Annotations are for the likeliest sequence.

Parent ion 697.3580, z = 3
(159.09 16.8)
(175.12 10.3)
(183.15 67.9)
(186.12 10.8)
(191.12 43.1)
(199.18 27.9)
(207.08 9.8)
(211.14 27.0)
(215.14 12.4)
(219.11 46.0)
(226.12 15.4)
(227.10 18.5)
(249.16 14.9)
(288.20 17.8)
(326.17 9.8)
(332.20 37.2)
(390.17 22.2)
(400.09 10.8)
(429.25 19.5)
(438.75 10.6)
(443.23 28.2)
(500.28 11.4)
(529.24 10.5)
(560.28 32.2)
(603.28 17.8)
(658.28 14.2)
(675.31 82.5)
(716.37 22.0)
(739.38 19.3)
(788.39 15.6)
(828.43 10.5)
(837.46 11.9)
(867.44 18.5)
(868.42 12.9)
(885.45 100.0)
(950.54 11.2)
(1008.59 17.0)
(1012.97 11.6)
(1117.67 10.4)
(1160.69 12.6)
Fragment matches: y6 = 675.31; y7 +I = 788.39; y8 +P = 885.45; y8^2+ = 443.23; b2 +AF = 219.11; b3 +L = 332.20; b7 = 716.37; y6-NH3 = 658.28; y8-NH3 = 868.42; a2 = 191.12; int LP-CO = 183.15; int LP = 211.14; int PE = 227.10; int PEY = 390.17; int PEYVN = 603.28
Hits:
1. AFLASPEYVNLPINGNGK(+58.01)Q (confidence 40%)
Observed mass: 2089.052 Da

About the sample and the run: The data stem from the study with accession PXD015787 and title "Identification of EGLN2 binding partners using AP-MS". The biological material was derived from Homo sapiens. Experimental condition: material: cell lysate GST pull-down; extract: GST affinity purification, tryptic peptides. Protein digestion was performed with trypsin. Tandem mass spectra were obtained on Q Exactive by means of HCD fragmentation.